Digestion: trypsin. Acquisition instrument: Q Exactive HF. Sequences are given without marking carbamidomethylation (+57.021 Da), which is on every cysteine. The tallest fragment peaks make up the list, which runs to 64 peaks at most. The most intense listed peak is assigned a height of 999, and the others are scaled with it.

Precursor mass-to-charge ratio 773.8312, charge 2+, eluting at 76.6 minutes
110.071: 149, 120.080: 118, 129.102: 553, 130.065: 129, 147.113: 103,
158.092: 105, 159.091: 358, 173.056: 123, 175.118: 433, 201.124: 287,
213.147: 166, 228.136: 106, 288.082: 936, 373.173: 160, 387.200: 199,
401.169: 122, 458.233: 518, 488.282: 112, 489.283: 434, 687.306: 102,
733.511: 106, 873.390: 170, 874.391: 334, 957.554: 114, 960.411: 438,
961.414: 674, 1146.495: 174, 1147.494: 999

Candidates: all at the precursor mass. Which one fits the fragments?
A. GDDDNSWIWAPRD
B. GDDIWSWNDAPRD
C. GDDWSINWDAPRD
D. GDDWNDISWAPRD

B (GDDIWSWNDAPRD). Matching the b and y ions to the spectrum gives 4 for A, 9 for B, 5 for C and 4 for D.

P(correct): 0.99
Annotated peaks: immonium W (159.091), b2 (173.056), b3 (288.082), a4 (373.173), y3 (387.200), b4 (401.169), y4 (458.233), y6 (687.306), y7 (873.390), y8 (960.411), y9 (1146.495)